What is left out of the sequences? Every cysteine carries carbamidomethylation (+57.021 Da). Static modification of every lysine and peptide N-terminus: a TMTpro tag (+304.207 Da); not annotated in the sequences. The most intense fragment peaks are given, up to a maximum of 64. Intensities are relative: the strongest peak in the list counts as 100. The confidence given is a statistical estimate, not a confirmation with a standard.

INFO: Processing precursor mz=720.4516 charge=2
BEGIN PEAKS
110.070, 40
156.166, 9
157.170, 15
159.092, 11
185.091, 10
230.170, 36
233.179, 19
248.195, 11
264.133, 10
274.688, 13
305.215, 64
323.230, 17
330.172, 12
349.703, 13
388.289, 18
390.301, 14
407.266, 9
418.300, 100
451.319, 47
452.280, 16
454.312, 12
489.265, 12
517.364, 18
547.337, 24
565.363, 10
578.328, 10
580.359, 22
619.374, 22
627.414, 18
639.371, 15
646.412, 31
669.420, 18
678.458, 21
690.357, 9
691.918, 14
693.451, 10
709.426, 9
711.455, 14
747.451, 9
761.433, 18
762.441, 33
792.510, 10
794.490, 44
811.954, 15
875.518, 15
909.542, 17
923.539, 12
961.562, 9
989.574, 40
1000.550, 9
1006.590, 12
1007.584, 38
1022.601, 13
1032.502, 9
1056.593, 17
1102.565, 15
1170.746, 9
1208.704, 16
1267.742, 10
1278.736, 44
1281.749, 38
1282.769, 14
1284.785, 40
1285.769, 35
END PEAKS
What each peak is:
ion	m/z
y1 +K	451.319
y2 +E	580.359
y3 +I	693.451
y4 +T	794.490
y5 +E	923.539
y6 +V	1022.601
b1 +I	418.300
b2 +V	517.364
b3 +E	646.412
b4 +T	747.451
b6 +IE	989.574
a1	390.301
prec-H2O^2	711.455
cleaved tag	305.215
Proposed sequence: IVETIEK
P(correct): 50%
Close rivals: LVETLEK (confidence 50%)

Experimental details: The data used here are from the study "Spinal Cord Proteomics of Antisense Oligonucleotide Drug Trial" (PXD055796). Species sampled: Homo sapiens. The sample: run type: fraction series; material: spinal cord tissue; extract: high-pH reversed-phase peptide fraction; fraction: 87. Proteolytic enzyme: trypsin. Acquisition details: instrument Orbitrap Astral, fragmentation HCD.